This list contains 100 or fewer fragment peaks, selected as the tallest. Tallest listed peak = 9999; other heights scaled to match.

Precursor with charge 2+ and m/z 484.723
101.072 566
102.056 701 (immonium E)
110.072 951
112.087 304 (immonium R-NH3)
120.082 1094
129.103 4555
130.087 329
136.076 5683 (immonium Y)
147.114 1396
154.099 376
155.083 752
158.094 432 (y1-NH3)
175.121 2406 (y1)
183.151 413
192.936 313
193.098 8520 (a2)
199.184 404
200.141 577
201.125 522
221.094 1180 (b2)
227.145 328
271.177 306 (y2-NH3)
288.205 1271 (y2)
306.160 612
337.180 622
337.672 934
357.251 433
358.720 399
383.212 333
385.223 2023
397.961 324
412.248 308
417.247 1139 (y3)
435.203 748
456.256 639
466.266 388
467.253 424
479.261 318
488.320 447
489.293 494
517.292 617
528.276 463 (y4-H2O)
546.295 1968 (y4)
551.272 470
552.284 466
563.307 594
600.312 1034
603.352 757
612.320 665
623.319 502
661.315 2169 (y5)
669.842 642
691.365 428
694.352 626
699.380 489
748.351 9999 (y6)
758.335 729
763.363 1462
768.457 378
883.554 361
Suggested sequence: GYSDEELR, secure, 99%
Mods: none
Chemical formula: C40H61N11O17
Protein match: Probable septum site-determining protein MinC (minC, A0A8S0WKK3)
Precursor neutral mass: 967.431 Da
Order taken from the database: G1-Y2

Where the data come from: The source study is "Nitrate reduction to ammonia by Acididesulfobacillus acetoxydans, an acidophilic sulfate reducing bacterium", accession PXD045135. The origin of the sample is Acididesulfobacillus acetoxydans. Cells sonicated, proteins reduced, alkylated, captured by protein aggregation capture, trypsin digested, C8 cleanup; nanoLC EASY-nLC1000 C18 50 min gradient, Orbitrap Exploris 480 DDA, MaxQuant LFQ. Sample conditions: strain: DSM 29876; material: cells; medium: anoxic basal medium with glycerol and yeast extract; time: mid-exponential phase; treatment: nitrate as electron acceptor (20 mM nitrate). Digestion of the proteins employed trypsin. Tandem mass spectra were obtained on Orbitrap Exploris 480 by means of HCD fragmentation.